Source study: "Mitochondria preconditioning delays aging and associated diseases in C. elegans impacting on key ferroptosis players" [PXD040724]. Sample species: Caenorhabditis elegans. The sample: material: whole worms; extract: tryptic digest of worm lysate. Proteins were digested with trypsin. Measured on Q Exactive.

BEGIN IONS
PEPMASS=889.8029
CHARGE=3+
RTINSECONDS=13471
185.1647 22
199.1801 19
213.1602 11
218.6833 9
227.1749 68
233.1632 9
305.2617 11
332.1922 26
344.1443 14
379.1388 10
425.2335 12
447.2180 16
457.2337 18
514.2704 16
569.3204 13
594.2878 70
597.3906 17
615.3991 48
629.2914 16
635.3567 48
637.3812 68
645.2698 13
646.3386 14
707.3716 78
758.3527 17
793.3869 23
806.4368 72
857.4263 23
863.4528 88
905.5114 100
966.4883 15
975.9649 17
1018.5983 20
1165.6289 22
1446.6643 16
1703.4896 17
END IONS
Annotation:
m/z 332.1922: y3 +NAK
m/z 447.2180: y4 +D
m/z 594.2878: y5 +F
m/z 707.3716: y6 +L
m/z 806.4368: y7 +V
m/z 905.5114: y8 +V
m/z 1018.5983: y9 +I
m/z 213.1602: b2 +IV
m/z 457.2337: b4 +DE
m/z 857.4263: b8
m/z 185.1647: a2
m/z 344.1443: internal-VDE
Suggested sequence: IVDELSAEPGYLTNFIVVLFDNAK, probability 0.90
Mods: none
Formula: C124H191N27O38
Calculated monoisotopic mass: 2666.3843 Da
Precursor mass error: +0.9 ppm
Explained intensity: 44%
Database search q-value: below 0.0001
Protein's organism: Caenorhabditis elegans
Order not shown by the fragments: I1-V2, D3-E4, L5-E8, P9-F15, N22-K24